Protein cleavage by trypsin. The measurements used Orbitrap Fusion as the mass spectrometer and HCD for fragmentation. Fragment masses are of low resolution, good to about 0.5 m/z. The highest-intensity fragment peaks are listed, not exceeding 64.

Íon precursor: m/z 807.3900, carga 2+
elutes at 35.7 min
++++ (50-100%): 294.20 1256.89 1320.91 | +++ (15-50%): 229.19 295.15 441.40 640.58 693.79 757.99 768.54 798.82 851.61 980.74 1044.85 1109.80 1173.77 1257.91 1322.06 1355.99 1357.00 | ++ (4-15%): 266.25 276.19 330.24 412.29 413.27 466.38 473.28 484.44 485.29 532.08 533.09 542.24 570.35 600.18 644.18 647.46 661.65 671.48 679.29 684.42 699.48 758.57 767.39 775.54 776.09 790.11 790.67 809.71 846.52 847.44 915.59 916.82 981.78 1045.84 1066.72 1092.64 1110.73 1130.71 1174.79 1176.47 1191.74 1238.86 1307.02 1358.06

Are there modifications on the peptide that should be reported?
Yes, it carries oxidation on M7.

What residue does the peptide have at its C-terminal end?
The residue is leucine or isoleucine (L/I).

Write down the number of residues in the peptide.
It contains 14 residues.

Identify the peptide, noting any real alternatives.
* GHVFEEM[+15.9949]QRPGTPL, probability 0.99

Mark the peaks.
b3: 294.20
y11: 1320.91
y2: 229.19
y11 iso1: 1322.06
p-H2O++: 798.82
y10: 1173.77
y6: 640.58
y9: 1044.85
b4: 441.40
y7: 768.54
y10 iso1: 1174.79
b6: 699.48
y5: 484.44
a3: 266.25
a6: 671.48
y8: 915.59
b3-H2O: 276.19
b5: 570.35
b7: 846.52
a4: 413.27
b9: 1130.71
y5-H2O: 466.38
y9 iso1: 1045.84
a5: 542.24
y3: 330.24
b7 iso1: 847.44

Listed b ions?
b3, b4, b5, b6, b7 and b9.